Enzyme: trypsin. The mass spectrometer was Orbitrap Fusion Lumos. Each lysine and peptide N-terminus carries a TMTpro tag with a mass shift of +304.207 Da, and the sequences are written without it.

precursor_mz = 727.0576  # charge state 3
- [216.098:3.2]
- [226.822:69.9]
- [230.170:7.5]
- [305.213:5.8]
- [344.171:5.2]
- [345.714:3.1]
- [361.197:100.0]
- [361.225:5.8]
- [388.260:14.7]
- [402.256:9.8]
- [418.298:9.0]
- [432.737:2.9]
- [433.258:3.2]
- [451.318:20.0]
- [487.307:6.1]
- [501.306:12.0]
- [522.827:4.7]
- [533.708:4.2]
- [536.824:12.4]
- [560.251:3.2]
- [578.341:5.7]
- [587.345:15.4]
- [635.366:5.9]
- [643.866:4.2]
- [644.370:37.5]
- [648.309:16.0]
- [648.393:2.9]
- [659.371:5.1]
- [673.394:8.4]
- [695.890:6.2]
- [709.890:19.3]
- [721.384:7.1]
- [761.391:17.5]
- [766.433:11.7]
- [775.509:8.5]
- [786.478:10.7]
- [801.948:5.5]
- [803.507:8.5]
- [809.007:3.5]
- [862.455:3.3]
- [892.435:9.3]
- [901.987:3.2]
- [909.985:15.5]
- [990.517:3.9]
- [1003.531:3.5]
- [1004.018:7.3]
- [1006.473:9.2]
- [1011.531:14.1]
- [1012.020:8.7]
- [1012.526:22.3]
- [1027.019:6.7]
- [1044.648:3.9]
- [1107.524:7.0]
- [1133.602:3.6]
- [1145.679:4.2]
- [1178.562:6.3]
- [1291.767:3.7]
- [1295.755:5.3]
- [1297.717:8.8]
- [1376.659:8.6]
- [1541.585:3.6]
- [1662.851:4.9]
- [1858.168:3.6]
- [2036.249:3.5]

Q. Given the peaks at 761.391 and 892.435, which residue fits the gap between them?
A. They sit 131.044 apart, and that matches methionine (M) (residue mass 131.040).

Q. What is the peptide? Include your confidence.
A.
1) RATGLPTATNMIATDWR 99%

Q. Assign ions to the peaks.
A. 361.197 is y2, 644.370 is b10++, 709.890 is b11++, 761.391 is y6, 648.309 is y5, 909.985 is b15++, 587.345 is b9++, 536.824 is b8++, 501.306 is b7++, 766.433 is b12++, 786.478 is b5-NH3, 402.256 is b5++, 892.435 is y7, 1006.473 is y8, 1376.659 is y12, 803.507 is b5, 775.509 is a5, 673.394 is b4-NH3, 721.384 is precursor-NH3+++, 1107.524 is y9, 1178.562 is y10, 635.366 is b10-H2O++, 305.213 is intact tag, 578.341 is b9-H2O++, 801.948 is b13++, 344.171 is y2-NH3, 216.098 is int TN, 560.251 is y4-NH3, 345.714 is b4++